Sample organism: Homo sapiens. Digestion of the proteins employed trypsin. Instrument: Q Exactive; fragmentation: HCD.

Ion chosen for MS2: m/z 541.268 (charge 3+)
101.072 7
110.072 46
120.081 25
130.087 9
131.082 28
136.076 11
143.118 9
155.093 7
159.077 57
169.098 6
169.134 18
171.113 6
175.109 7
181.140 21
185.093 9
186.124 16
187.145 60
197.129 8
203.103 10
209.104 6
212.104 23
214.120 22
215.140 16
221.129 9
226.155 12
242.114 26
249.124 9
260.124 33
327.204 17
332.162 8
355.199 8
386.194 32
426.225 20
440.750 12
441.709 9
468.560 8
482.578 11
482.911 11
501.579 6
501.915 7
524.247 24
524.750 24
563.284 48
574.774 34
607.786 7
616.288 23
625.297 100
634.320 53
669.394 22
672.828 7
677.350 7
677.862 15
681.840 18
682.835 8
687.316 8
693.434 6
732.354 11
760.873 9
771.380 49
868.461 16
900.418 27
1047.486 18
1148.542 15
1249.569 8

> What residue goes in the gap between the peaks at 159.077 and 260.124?
The match is threonine (T): gap 101.047, residue mass 101.048.

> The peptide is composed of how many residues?
Number of residues: 14.

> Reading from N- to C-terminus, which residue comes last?
Arginine, R.

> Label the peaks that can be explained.
181.140 = y1 +R(+6) | 426.225 = y3 +NM | 563.284 = y4 +H | 634.320 = y5 +A | 771.380 = y6 +H | 386.194 = y6 2+ | 900.418 = y7 +E | 1047.486 = y8 +F | 524.247 = y8 2+ | 1148.542 = y9 +T | 574.774 = y9 2+ | 1249.569 = y10 +T | 625.297 = y10 2+ | 681.840 = y11 2+ +I | 732.354 = y12 2+ +T | 760.873 = y13 2+ +G | 159.077 = b2 +TG | 260.124 = b3 +T | 441.709 = y7-H2O 2+ | 616.288 = y10-H2O 2+ | 672.828 = y11-H2O 2+ | 242.114 = b3-H2O | 355.199 = b4-H2O | 131.082 = a2 | 175.109 = internal TT-CO | 185.093 = internal TT-H2O | 187.145 = internal TI-CO | 197.129 = internal TI-H2O | 203.103 = internal TT | 209.104 = internal HA | 215.140 = internal TI | 221.129 = internal TF-CO | 249.124 = internal TF | 110.072 = immonium H | 120.081 = immonium F | 524.750 = y8 2+ 13C

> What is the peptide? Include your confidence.
* TGTITTFEHAHNMR(+6) - 0.99

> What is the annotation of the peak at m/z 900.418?
At m/z 900.418 the ion is y7, which denotes the last 7 residues (EHAHNMR), charge 1+.

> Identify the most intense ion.
The ion observed at m/z 625.297 is y10 2+. It represents the last 10 residues (TTFEHAHNMR), charge 2+.